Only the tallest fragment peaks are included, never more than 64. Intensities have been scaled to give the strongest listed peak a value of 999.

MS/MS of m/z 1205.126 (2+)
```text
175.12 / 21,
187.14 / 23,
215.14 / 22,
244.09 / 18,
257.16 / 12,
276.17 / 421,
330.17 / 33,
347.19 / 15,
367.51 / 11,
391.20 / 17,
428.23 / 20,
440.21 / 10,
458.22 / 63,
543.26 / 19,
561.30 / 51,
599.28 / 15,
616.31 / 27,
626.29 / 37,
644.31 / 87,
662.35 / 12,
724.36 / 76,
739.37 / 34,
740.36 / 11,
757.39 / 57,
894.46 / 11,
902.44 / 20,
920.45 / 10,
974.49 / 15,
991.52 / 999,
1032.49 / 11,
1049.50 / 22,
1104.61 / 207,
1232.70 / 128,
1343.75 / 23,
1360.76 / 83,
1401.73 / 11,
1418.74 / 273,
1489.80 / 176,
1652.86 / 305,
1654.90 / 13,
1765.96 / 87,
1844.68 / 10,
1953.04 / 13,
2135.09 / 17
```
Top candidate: TLDQWLYEQKIPGIYGIDTR [very high, 99%]
PTMs: none; Chemical formula: C111H169N27O33; Calculated monoisotopic mass: 2408.2376 Da; Share of listed intensity explained: 96%; Bond coverage: 16 of 19; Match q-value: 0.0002; Source protein: Carbamoyl phosphate synthase small chain (carA, A0A060HHP4); Organism: Nitrososphaera viennensis
Identified fragments:
- 175.12: y1
- 276.17: y2
- 391.20: y3
- 561.30: y5
- 724.36: y6
- 894.46: y8
- 991.52: y9
- 1104.61: y10
- 1232.70: y11
- 1360.76: y12
- 1489.80: y13
- 1652.86: y14
- 1765.96: y15
- 215.14: b2
- 330.17: b3
- 458.22: b4
- 644.31: b5
- 757.39: b6
- 920.45: b7
- 1049.50: b8
- 1418.74: b11
- 974.49: y9-NH3
- 1343.75: y12-NH3
- 440.21: b4-H2O
- 626.29: b5-H2O
- 739.37: b6-H2O
- 740.36: b6-NH3
- 902.44: b7-H2O
- 187.14: a2
- 616.31: a5
- 244.09: int DQ
- 257.16: int QK
- 428.23: int QWL
- 543.26: int LDQW

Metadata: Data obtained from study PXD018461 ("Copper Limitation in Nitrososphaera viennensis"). This one is from Nitrososphaera viennensis EN76. Experimental condition: strain: EN76; material: cells; treatment: copper limitation (TETA chelator); time: 13 days; extract: TRIzol protein extract. Proteins were subjected to digestion with trypsin. Spectrometer: Q Exactive Plus. The peak lists were processed by MaxQuant, which moves fragments of known charge to their 1+ m/z.